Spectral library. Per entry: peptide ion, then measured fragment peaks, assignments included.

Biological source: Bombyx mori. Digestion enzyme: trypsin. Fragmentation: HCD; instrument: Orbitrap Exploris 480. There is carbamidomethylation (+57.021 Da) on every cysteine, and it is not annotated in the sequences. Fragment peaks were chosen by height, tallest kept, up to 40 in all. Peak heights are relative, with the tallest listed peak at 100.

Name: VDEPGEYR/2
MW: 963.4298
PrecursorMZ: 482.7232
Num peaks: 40
102.055 16 Imm-E
110.072 19
115.087 5
129.103 19
130.087 9
136.076 10 Imm-Y
147.113 17
169.098 13
169.134 10
175.120 18 y1
187.074 6
187.108 29 a2
199.181 97
209.092 9
215.103 49 b2
217.137 9
226.119 9
227.176 15
232.141 7
237.135 10
245.078 11
303.214 8
311.154 21 y5++
338.183 27 y2
363.178 20
369.202 57
393.189 11
462.247 17
512.284 24
524.248 23 y4
591.291 15
604.275 7 y5-NH3
621.301 100 y5
623.319 5
640.343 9
719.375 15
732.333 9 y6-H2O
737.396 86
750.343 23 y6
865.371 32 y7
Probability: 0.99

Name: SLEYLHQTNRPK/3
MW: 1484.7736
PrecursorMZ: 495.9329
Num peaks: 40
166.062 2
173.129 100 a2
175.119 5
180.102 5
201.124 13 b2
215.140 2 internal LE-CO
223.156 2 internal LH-CO
243.135 2 internal LE
244.166 6 y2
247.109 2
249.160 2
251.151 6 internal LH
253.093 2
265.119 10 internal EY-CO
275.104 2 internal EY-H2O
293.114 7 internal EY
376.694 3
414.215 3 internal YLH
423.222 3
431.738 2 y7-H2O++
432.232 3 y7-NH3++
440.742 25 y7++
514.314 3 y4
515.255 2
525.247 2
543.258 3 internal EYLH
570.293 3
578.817 9 y9++
615.359 15 y5
625.326 2
625.821 4
634.333 14 y10-H2O++
643.338 22 y10++
699.881 2 y11++
725.411 3 y6-H2O
726.394 5 y6-NH3
743.418 24 y6
863.455 2 y7-NH3
880.477 15 y7
993.559 4 y8
Probability: 0.99

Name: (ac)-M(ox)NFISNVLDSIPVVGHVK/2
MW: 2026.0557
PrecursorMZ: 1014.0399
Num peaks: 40
159.092 16
183.149 27 internal IP-CO
190.054 44 b1
211.145 24 internal IP
227.102 15
228.134 16
234.124 32
246.181 15 y2
283.145 21
298.141 21
302.149 18
304.097 63 b2
342.129 31
413.199 19
423.171 41 a3
440.265 34 y4
451.166 98 b3
452.163 27
529.278 16
539.333 20 y5
564.249 33 b4
565.244 15
673.407 18
735.453 100 y7
858.481 40
859.462 16
864.396 30 b7
935.571 16 y9
971.545 16
1050.597 31 y10
1070.636 16
1157.635 26
1163.684 50 y11
1183.682 15
1274.717 23
1317.663 45
1411.811 17
1463.825 54 y14
1544.794 19
1576.885 16
Probability: 0.99